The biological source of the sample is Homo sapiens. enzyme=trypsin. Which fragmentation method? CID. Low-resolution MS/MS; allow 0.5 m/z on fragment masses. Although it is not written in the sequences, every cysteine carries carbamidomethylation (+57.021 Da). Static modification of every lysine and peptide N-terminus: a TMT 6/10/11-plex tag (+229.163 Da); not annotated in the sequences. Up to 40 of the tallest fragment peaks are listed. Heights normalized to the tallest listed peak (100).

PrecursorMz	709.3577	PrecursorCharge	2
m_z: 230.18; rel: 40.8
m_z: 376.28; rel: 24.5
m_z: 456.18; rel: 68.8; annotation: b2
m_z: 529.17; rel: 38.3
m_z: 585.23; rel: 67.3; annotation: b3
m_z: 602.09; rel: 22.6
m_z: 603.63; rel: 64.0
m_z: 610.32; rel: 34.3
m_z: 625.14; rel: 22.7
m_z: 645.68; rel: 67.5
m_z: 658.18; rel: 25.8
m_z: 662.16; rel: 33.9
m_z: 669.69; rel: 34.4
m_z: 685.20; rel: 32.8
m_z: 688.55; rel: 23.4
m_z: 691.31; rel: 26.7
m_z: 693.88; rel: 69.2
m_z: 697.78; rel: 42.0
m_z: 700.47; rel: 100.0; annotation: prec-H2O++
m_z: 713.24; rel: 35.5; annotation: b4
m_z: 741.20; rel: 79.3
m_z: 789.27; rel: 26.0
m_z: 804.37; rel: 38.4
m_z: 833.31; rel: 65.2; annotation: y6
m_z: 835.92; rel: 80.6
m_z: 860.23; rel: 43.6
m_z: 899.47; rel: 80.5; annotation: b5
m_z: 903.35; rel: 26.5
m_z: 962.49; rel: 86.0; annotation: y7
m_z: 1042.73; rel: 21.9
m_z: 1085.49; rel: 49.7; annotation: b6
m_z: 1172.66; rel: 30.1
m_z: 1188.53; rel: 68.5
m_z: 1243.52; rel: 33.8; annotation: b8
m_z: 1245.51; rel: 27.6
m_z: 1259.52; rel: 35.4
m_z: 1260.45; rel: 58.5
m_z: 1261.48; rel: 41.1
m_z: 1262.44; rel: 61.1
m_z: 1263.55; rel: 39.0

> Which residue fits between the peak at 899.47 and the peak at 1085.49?
It works out to 186.02, which fits tryptophan (W) (residue mass 186.08).

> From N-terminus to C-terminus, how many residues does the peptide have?
9 amino acid residues.

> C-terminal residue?
Arginine, R.

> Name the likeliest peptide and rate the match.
{"PEEQWWSAR": "confident"}

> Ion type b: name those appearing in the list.
b2, b3, b4, b5, b6 and b8.

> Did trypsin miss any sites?
It has none.